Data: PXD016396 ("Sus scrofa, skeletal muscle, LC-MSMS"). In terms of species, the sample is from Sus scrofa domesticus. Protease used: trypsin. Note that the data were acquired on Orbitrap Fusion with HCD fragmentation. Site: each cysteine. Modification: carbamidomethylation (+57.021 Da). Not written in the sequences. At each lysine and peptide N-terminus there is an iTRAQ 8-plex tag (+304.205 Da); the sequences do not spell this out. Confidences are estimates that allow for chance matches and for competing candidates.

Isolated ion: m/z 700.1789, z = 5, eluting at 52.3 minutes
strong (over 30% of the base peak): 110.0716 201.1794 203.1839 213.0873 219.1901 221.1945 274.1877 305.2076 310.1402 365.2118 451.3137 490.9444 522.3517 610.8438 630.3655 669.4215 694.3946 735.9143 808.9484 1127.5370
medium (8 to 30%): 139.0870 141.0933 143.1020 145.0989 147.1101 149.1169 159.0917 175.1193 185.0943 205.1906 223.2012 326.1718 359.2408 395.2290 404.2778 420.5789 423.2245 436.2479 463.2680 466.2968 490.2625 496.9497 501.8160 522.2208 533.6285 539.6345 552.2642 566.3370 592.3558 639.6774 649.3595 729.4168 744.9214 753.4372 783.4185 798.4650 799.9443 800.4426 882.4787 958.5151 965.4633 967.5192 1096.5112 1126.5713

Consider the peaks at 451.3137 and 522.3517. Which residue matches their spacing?
A residue mass of 71.0371, that of alanine (A), matches the observed gap of 71.0380.

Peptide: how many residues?
Peptide length = 23 residues.

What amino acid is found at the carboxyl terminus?
Lysine, written K.

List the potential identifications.
KGHAEQQTQFTSLPDPPDIEFAK, probability 99%

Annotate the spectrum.
y1 at 451.3137, internal PDP at 310.1402, y2 at 522.3517, y8^2+ at 610.8438, b9^2+ at 808.9484, b7^2+ at 694.3946, y3 at 669.4215, b6^2+ at 630.3655, b8-18^2+ at 735.9143, imm H at 110.0716, b5^2+ at 566.3370, b9^3+ at 539.6345, internal PPDIE at 552.2642, b9-17^2+ at 800.4426, b8^2+ at 744.9214, b12-18^2+ at 967.5192, b7^3+ at 463.2680, internal LPDP at 423.2245, b3^2+ at 466.2968, b9-18^2+ at 799.9443, y4 at 798.4650, b10^2+ at 882.4787, b8^3+ at 496.9497, b6^3+ at 420.5789, internal LPD at 326.1718, b4^2+ at 501.8160

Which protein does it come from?
Nebulin isoform 3 (A0A481BBQ7), residues 239 to 261 (other genes whose proteins hold it: 20).

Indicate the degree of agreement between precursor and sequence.
Error in ppm: -5.3 (calculated m/z 700.1826).